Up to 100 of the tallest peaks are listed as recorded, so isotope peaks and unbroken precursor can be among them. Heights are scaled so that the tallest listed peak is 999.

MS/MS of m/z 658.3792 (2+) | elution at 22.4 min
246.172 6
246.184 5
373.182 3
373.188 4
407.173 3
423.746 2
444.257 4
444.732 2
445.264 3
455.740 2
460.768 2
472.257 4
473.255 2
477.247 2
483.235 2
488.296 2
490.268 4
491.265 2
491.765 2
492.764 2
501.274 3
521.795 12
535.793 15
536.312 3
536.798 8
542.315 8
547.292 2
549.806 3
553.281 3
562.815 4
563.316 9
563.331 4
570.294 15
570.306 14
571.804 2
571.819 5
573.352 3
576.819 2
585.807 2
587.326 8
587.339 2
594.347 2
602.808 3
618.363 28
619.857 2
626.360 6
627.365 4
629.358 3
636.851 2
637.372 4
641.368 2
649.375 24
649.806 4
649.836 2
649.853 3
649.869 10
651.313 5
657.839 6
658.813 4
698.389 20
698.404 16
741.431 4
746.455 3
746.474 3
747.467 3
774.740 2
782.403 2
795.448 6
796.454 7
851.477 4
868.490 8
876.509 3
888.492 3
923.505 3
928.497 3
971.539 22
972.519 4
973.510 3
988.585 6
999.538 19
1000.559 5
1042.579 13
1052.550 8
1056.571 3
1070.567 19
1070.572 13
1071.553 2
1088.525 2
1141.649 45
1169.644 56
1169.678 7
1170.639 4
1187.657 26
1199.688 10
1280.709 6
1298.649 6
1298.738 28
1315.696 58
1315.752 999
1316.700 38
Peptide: GNRLEKPGFAVK
How sure: fairly high
Mods: none
Theoretical neutral mass: 1314.7408 Da
Precursor mass error: +2.3 ppm
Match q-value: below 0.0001
Protein match: Glycosylasparaginase (D1632_13275, A0A3M7LC66)
Protein's organism: Chryseobacterium nematophagum
Precursor neutral mass: 1314.744 Da
Stretches of unproven order: G1-R3, L4-E5, G8-F9
Fragment assignments: 246.184 = y2, 491.265 = b9-H2O++, 491.765 = b9-H2O++ 13C, 535.793 = b10++, 553.281 = b5-NH3, 570.294 = b5, 576.819 = b11-NH3++, 618.363 = y6, 649.375 = p-H2O++, 649.853 = p-NH3++, 698.389 = b6, 746.455 = y7, 795.448 = b7, 971.539 = a9, 988.585 = y9, 999.538 = b9, 1042.579 = a10, 1052.550 = b10-H2O, 1070.572 = b10, 1141.649 = a11, 1169.644 = b11, 1170.639 = b11 13C, 1315.752 = p

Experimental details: The sample comes from Chryseobacterium nematophagum. The sample: material: culture supernatant (secreted proteins); time: overnight culture; extract: TCA precipitation. The digest was prepared with trypsin. Recorded on timsTOF HT.